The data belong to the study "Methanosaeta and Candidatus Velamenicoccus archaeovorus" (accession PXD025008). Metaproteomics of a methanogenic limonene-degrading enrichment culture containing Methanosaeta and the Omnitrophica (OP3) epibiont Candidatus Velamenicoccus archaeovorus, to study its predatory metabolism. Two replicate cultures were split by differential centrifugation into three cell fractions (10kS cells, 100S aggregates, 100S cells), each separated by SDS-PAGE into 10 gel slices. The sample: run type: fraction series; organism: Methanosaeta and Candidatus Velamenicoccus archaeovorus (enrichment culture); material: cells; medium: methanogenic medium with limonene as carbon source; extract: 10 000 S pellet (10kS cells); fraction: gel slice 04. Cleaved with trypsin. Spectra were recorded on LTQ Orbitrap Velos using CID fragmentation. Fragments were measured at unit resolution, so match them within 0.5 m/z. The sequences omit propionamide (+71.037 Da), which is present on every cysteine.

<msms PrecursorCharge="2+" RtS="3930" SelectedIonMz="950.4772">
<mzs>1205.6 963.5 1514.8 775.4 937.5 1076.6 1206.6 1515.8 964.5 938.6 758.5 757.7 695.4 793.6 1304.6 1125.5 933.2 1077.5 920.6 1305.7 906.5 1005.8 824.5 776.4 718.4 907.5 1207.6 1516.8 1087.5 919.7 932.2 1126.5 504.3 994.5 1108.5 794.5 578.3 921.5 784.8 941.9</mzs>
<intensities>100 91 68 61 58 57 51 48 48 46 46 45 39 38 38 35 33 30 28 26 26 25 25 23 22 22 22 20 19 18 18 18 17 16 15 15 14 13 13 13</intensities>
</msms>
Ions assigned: 504.3: y4, 578.3: b7-H2O, 695.4: b8, 718.4: y6, 775.4: y7, 776.4: y7 13C, 793.6: y15++, 824.5: b9, 906.5: y8, 937.5: b10, 963.5: y9, 964.5: y9 13C, 994.5: b11, 1076.6: y10, 1077.5: y10 13C, 1125.5: b12, 1126.5: b12 13C, 1205.6: y11, 1206.6: y11 13C, 1304.6: y12, 1305.7: y12 13C, 1514.8: y14, 1515.8: y14 13C
Ranked matches:
1) GAADAPLVEIGMGTLDQNK (confidence 0.99)
Theoretical neutral mass: 1898.9408 Da
Mass error: -0.5 ppm
Explained intensity: 70%
Cleavages seen: 10 of 18
Neutral mass: 1898.940 Da
Order not shown by the fragments: G1-D4, P6-L7, T14-L15, D16-K19